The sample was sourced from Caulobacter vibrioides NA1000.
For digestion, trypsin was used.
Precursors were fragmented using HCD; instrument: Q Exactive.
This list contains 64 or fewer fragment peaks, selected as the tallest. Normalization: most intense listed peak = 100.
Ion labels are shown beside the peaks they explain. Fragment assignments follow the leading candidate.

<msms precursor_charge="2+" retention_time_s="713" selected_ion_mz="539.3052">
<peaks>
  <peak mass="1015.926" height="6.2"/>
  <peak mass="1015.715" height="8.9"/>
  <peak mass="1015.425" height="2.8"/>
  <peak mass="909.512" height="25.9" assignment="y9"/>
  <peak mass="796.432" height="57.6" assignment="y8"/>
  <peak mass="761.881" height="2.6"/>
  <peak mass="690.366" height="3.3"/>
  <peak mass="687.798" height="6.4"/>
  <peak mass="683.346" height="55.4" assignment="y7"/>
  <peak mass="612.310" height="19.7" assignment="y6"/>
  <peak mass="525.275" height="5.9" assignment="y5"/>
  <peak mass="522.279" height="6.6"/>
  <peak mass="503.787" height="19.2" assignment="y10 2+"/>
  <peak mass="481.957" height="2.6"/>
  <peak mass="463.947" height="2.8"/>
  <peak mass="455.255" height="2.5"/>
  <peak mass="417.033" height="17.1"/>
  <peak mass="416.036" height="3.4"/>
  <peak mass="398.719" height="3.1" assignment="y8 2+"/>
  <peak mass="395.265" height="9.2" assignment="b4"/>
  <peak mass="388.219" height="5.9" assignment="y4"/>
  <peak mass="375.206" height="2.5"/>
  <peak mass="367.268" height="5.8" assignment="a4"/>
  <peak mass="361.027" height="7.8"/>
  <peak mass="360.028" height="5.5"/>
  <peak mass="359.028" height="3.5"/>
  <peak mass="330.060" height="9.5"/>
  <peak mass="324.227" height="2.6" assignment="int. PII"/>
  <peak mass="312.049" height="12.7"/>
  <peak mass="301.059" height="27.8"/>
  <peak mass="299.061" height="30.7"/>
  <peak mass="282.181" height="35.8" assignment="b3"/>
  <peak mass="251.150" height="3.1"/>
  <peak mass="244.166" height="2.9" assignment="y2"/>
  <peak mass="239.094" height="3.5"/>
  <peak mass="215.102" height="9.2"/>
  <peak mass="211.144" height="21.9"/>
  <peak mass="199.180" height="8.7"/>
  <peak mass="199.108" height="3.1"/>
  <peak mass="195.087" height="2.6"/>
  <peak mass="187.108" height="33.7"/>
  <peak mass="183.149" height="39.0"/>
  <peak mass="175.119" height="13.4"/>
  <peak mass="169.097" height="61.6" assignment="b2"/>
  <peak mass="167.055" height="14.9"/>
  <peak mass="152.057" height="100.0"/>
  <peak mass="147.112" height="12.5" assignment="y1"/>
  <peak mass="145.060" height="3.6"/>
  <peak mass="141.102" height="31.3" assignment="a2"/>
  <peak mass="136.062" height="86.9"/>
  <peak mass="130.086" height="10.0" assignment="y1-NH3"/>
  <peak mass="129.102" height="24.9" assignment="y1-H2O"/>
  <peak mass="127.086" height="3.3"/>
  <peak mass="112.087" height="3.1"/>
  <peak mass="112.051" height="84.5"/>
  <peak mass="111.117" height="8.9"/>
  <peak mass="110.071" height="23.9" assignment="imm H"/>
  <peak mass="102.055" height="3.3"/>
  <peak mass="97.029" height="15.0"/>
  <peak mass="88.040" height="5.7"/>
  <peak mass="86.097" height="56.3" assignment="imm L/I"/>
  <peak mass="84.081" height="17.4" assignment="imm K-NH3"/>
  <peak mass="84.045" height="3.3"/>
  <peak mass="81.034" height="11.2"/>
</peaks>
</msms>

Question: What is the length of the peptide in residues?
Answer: Residues: 11.

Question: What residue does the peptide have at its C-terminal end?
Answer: K (lysine).

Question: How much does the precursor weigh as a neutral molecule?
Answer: Result 1076.596 Da; calc: (m/z − 1.00728) × 2.

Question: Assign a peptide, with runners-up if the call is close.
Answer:
1) APIIASHSGPK	99%

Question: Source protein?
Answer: Microsomal dipeptidase (CCNA_02832, A0A0H3CAT8), residues 249 to 259.

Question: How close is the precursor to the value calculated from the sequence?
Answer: Computed m/z 539.3062, giving -1.9 ppm error.